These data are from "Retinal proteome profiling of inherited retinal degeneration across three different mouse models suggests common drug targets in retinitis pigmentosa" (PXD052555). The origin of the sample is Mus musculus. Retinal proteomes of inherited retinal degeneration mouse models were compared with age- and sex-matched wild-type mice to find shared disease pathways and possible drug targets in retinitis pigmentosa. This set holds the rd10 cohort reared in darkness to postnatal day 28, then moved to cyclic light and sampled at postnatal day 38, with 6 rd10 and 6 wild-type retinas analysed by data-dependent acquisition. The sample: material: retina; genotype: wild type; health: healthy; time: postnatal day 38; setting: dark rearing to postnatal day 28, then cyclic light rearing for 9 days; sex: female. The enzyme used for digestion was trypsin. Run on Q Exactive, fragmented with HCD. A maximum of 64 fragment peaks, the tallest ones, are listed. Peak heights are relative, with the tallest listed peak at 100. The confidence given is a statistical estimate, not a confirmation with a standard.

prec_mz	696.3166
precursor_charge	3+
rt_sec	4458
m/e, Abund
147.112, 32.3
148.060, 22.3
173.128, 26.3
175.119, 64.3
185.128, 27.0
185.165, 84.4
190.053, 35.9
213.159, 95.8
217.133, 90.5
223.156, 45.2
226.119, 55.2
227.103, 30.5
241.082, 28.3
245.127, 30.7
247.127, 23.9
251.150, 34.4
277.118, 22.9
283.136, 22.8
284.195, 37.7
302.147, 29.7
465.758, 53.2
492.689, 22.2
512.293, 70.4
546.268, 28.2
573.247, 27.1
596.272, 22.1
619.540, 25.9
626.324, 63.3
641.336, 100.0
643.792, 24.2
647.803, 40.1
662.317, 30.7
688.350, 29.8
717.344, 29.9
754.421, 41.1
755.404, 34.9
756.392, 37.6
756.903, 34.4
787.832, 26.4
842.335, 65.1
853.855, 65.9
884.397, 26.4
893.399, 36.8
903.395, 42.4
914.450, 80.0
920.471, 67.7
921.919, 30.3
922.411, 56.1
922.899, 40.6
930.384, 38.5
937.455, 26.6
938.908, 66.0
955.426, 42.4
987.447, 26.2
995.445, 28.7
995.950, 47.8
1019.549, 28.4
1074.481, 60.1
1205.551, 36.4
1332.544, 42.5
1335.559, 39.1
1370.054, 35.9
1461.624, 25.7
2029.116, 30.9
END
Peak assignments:
m/z 175.119: y1 +R
m/z 512.293: y4 +THV
m/z 641.336: y5 +E
m/z 754.421: y6 +L
m/z 914.450: y7 +C(cam)
m/z 1074.481: y8 +C(cam)
m/z 1461.624: y11 +EEE
m/z 893.399: y14^2 +PQV
m/z 921.919: y15^2 +G
m/z 995.445: y16^2 +F
m/z 245.127: b2 +PF
m/z 302.147: b3 +G
m/z 626.324: b6 +PQV
m/z 217.133: a2
m/z 995.950: y16^2 isotope
Peptide candidates: {"PFGPQVEEEC(cam)C(cam)LETHVR": "very high, 99%"}
Modifications: carbamidomethylation on C10 and carbamidomethylation on C11
Monoisotopic mass: 2085.9248 Da
Bonds covered: 10 of 16
Stretches of unproven order: P4-V6, T14-V16